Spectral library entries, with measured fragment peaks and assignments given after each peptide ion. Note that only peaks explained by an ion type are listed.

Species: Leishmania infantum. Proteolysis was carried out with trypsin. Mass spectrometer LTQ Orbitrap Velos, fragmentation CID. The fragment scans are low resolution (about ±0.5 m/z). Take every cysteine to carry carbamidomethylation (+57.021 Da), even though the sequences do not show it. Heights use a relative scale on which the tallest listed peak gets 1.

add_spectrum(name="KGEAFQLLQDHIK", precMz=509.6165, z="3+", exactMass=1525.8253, peaks=[(331.25, 0.10, "b6++"), (377.50, 0.29, "y6++"), (388.01, 0.16, "b7++"), (397.38, 0.10, "y3"), (434.03, 0.15, "y7++"), (497.80, 0.25, "y8++"), (533.29, 0.21, "b5"), (634.61, 0.29, "b11++"), (640.42, 0.72, "y5"), (641.39, 0.24, "y5 M+1"), (661.41, 0.29, "b6"), (691.17, 0.33, "b12++"), (700.22, 1.00, "y12++"), (753.55, 0.40, "y6"), (754.51, 0.20, "y6 M+1"), (774.50, 0.43, "b7"), (775.51, 0.22, "b7 M+1")])
Chance of being right: 99%